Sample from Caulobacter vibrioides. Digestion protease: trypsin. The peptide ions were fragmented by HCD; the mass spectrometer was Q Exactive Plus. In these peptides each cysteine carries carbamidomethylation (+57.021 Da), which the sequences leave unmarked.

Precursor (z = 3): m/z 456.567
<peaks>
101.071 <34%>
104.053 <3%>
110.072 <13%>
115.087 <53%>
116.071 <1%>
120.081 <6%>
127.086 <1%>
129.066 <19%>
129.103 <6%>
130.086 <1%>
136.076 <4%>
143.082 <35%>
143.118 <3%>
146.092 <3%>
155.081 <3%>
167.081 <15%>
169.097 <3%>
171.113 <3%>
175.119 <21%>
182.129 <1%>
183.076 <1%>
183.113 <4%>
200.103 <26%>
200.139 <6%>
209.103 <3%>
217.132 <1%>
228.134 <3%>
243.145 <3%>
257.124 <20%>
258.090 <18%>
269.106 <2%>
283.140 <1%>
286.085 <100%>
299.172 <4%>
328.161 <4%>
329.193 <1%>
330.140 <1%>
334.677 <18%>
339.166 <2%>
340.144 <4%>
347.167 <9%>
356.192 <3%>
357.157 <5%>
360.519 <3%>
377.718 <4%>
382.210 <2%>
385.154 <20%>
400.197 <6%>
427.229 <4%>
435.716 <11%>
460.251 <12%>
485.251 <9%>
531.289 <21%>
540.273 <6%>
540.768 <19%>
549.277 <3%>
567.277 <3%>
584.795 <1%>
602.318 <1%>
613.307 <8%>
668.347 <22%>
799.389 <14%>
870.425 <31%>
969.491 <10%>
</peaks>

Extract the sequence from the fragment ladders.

The precursor, m/z 456.567 with charge state 3+, has neutral mass 1366.679 Da.

From a start of water plus a proton (19.018), the y ions read from the C-terminal end:
y1 175.119: +156.101 = R
y3 347.167: +172.048 = a gap that may be D + G (this step gives no order)
y4 460.251: +113.084 = L/I
y5 531.289: +71.038 = A
y6 668.347: +137.058 = H
y7 799.389: +131.042 = M
y8 870.425: +71.036 = A
y9 969.491: +99.066 = V
What remains between the final y ion and the whole peptide (MH+)? 398.20 = residues left unassigned

For the b series, read from the N-terminus and start from a proton (1.007):
b2 143.082: +142.075 = a gap consistent with A + A
b3 200.103: +57.021 = G

From b 200.103, y 969.491 and the neutral mass: 199.10 = a gap that may be A + Q (this step gives no order)

So far the sequence reads <gap 142.075>G<gap 199.10>VAMHAL<gap 172.048>R, with masses in place of the unread parts. L = Leu or Ile.

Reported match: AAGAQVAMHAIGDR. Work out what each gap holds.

AA weighs 142.074, for the gap of 142.075.
AQ weighs 199.096, for the gap of 199.10.
GD weighs 172.048, for the gap of 172.048.
Whole peptide: calculated 1366.678 Da, measured 1366.679.

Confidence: 0.99
Peak assignments: y1 +R at 175.119; y3 +GD at 347.167; y4 +I at 460.251; y5 +A at 531.289; y6 +H at 668.347; y6^2 at 334.677; y7 +M at 799.389; y7^2 at 400.197; y8 +A at 870.425; y8^2 at 435.716; y9 +V at 969.491; y9^2 at 485.251; y10^2 +Q at 549.277; y11^2 +A at 584.795; y12^2 +G at 613.307; b2 +AA at 143.082; b3 +G at 200.103; y3-NH3 at 330.140; y10-H2O^2 at 540.273; y10-NH3^2 at 540.768; a2 at 115.087; AG internal at 129.066; VA-CO internal at 143.118; VA internal at 171.113; QV-CO internal at 200.139; HA internal at 209.103; QV internal at 228.134; GAQ internal at 257.124; MH internal at 269.106; AQV internal at 299.172; AGAQ internal at 328.161; AMH internal at 340.144; GAQV internal at 356.192; immonium Q at 101.071; immonium M at 104.053; immonium H at 110.072